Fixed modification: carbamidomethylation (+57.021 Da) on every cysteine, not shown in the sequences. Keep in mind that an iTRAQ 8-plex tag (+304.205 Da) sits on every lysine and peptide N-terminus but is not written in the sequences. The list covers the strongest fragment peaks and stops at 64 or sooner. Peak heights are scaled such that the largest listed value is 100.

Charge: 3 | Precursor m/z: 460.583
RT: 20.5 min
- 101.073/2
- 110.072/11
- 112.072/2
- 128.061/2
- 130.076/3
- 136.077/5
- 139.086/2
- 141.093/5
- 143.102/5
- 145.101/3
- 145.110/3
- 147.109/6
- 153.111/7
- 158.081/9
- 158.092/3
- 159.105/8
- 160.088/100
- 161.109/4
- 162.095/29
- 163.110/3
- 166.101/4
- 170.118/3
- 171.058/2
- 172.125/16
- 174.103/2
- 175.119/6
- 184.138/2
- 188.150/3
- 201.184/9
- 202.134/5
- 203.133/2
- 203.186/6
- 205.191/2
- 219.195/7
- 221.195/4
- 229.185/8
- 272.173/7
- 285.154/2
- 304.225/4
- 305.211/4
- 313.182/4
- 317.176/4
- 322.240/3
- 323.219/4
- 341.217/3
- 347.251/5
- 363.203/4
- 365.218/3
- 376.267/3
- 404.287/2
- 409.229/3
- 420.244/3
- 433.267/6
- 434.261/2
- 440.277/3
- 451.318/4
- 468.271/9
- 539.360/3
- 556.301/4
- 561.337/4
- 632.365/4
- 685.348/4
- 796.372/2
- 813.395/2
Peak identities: 175.12 y(1), 272.17 y(2), 409.23 y(3), 556.30 y(4), 685.35 y(5), 813.40 y(6), 468.27 b(1), 158.09 y(1)-NH3, 796.37 y(6)-NH3, 440.28 a(1), 110.07 imm(H), 136.08 imm(Y), 305.21 whole tag
Rank 1: YVQEFHPR (prob. 90%)
PTMs: only the fixed ones
Chemical formula: C57[13C]7H94N17[15N]O16
Cleavages seen: 7 of 7
Observed mass: 1378.727 Da

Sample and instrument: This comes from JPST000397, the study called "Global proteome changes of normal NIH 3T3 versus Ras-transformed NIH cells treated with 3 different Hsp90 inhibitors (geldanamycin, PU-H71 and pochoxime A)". The biological source of the sample is Mus musculus. Proteins were subjected to digestion with trypsin. Data acquired on TripleTOF 5600.